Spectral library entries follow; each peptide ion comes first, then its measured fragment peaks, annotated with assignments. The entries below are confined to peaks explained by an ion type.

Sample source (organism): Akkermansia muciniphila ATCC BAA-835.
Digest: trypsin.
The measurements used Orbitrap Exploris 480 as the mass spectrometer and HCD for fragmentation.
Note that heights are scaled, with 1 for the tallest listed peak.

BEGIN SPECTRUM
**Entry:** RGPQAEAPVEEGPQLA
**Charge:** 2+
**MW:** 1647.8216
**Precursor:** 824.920
mass/charge | RelativeIntensity | Ion
----- | ----- | -----
101.071 | 0.085 | Imm-Q
102.055 | 0.041 | Imm-E
155.082 | 0.055 | int GP
203.140 | 0.047 | y2
226.119 | 0.437 | int PQ
283.140 | 0.300 | int GPQ
326.173 | 0.060 | int PVE
339.202 | 0.087 | int PQL
396.225 | 0.105 | int GPQL
404.212 | 0.058 | b8(2+)
411.223 | 0.103 | y4-NH3
428.251 | 0.191 | y4
439.242 | 0.082 | b4
455.217 | 0.055 | int PVEE
485.270 | 0.101 | y5
510.280 | 0.044 | b5
512.238 | 0.040 | int PVEEG
518.261 | 0.092 | b10(2+)
582.788 | 0.058 | b11(2+)
611.299 | 0.158 | b12(2+)
614.321 | 0.045 | y6
639.322 | 0.242 | b6
659.831 | 0.048 | b13(2+)
682.363 | 0.079 | a7
710.357 | 0.655 | b7
714.847 | 0.078 | b14-H2O(2+)
723.852 | 0.158 | b14(2+)
771.398 | 0.050 | b15-H2O(2+)
780.397 | 0.176 | b15(2+)
807.405 | 0.102 | b8
815.915 | 0.067 | precursor-H2O(2+)
878.492 | 0.081 | a9
906.480 | 0.497 | b9
939.473 | 0.114 | y9
1035.521 | 0.619 | b10
1136.577 | 0.105 | a11
1146.568 | 0.049 | b11-H2O
1164.564 | 0.798 | b11
1193.580 | 0.066 | y12-NH3
1203.577 | 0.084 | b12-H2O
1221.588 | 1.000 | b12
1446.704 | 0.081 | b14
END SPECTRUM
Posterior probability: 0.99

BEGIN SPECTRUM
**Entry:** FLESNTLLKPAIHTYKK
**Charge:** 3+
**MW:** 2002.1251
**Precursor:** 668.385
mass/charge | RelativeIntensity | Ion
----- | ----- | -----
102.055 | 0.036 | Imm-E
120.081 | 1.000 | Imm-F
129.102 | 0.348 | y1-H2O
136.076 | 0.041 | Imm-Y
147.113 | 0.044 | y1
215.139 | 0.049 | int TL
233.165 | 0.792 | a2
242.187 | 0.041 | int LK
243.134 | 0.038 | int LE
261.160 | 0.234 | b2
275.208 | 0.057 | y2
303.131 | 0.039 | int SNT
390.203 | 0.036 | b3
416.215 | 0.039 | int SNTL
432.171 | 0.049 | int ESNT
438.271 | 0.050 | y3
479.280 | 0.064 | y8(2+)
539.320 | 0.067 | y4
543.329 | 0.038 | y9(2+)
676.379 | 0.088 | y5
683.353 | 0.033 | int PAIHTY
706.936 | 0.053 | y12(2+)
763.958 | 0.057 | y13(2+)
798.475 | 0.044 | y14-H2O(2+)
807.472 | 0.264 | y14(2+)
862.991 | 0.189 | y15-H2O(2+)
871.995 | 0.737 | y15(2+)
919.535 | 0.036 | y16-H2O(2+)
928.537 | 0.217 | y16(2+)
939.542 | 0.071 | y8-H2O
957.553 | 0.523 | y8
1085.648 | 0.163 | y9
1198.734 | 0.125 | y10
1311.814 | 0.033 | y11
END SPECTRUM
Posterior probability: 0.99